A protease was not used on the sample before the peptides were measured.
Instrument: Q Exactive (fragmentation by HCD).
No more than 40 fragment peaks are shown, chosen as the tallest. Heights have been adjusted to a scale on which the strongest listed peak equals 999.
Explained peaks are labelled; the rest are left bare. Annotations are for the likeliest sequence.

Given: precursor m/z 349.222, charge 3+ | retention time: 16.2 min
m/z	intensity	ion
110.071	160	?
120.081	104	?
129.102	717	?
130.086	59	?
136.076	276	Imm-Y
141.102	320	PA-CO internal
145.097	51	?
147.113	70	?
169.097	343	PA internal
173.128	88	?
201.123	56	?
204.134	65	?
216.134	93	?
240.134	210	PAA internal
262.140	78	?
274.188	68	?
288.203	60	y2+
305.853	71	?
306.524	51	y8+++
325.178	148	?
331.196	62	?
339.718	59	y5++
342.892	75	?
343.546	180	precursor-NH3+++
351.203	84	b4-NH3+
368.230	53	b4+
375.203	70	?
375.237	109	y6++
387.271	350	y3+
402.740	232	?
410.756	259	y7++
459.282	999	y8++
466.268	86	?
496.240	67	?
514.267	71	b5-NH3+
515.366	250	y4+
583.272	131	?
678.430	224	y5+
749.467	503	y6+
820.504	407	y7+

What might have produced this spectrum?
KPAAYKVRL 99%